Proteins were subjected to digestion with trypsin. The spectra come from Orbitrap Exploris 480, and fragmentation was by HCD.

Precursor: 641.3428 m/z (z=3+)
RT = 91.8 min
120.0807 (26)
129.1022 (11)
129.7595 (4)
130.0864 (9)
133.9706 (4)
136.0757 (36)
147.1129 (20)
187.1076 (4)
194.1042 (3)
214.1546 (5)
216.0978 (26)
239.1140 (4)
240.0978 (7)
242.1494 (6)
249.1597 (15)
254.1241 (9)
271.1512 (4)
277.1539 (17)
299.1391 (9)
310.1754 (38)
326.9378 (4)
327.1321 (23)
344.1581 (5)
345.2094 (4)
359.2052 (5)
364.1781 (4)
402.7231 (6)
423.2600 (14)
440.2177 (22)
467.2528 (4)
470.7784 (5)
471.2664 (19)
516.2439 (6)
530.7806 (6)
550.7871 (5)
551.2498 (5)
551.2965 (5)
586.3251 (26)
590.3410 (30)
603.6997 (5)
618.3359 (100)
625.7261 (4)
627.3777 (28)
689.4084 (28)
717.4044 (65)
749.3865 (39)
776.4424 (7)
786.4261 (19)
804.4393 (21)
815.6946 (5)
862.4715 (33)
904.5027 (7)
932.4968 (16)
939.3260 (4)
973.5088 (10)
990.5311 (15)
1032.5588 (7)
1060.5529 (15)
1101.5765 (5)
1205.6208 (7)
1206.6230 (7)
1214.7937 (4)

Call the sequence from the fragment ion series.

For precursor m/z 641.3428 and charge 3+: neutral mass 1921.007 Da.

y ladder, read from the C-terminal end, beginning with water plus a proton (19.018):
y1 147.1129: +128.0951 = K
y2 310.1754: +163.0625 = Y
y3 423.2600: +113.0846 = L/I
y4 586.3251: +163.0651 = Y
y5 749.3865: +163.0614 = Y
y6 862.4715: +113.0850 = L/I
y7 990.5311: +128.0596 = Q
y9 1205.6208: +215.0897 = possibly N + T, or Q + S
The last y ion falls 716.39 short of MH+, which corresponds to unidentified residues

Stepping through the b ions from the N-terminus, beginning from a proton (1.007):
b2 271.1512: +270.1439 = possibly N + R
b4 471.2664: +200.1152 = possibly L/I + S, or T + V
b5 618.3359: +147.0695 = F
b6 717.4044: +99.0685 = V
b7 804.4393: +87.0349 = S
b8 932.4968: +128.0575 = Q
b9 1060.5529: +128.0561 = Q

That gives {270.1439}{200.1152}FVSQQLYYLYK; these steps do not settle the rest. Leu and Ile weigh the same, so both are written L.

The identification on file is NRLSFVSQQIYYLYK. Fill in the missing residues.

- NR: calculated 270.144, observed 270.1439
- LS: calculated 200.116, observed 200.1152
Its calculated mass is 1921.010 Da, and the precursor gives 1921.007.

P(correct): 99%
Fragment assignments: y1+ = 147.1129 | y2+ = 310.1754 | y3+ = 423.2600 | y4+ = 586.3251 | y5+ = 749.3865 | y6+ = 862.4715 | y7+ = 990.5311 | y9+ = 1205.6208 | y13+++ = 551.2965 | b2+ = 271.1512 | b4+ = 471.2664 | b5+ = 618.3359 | b6+ = 717.4044 | b6++ = 359.2052 | b7+ = 804.4393 | b7++ = 402.7231 | b8+ = 932.4968 | b9+ = 1060.5529 | b9++ = 530.7806 | y1-H2O+ = 129.1022 | y1-NH3+ = 130.0864 | y7-NH3+ = 973.5088 | b2-NH3+ = 254.1241 | b7-H2O+ = 786.4261 | a5+ = 590.3410 | a6+ = 689.4084 | a7+ = 776.4424 | a8+ = 904.5027 | a9+ = 1032.5588 | int. VS = 187.1076 | int. QI-CO = 214.1546 | int. SQ = 216.0978 | int. QI = 242.1494 | int. IY-CO = 249.1597 | int. IY = 277.1539 | int. YY-CO = 299.1391 | int. YY = 327.1321 | int. SQQ = 344.1581 | int. IYY = 440.2177 | immonium F = 120.0807 | immonium Y = 136.0757 | y9+ isotope = 1206.6230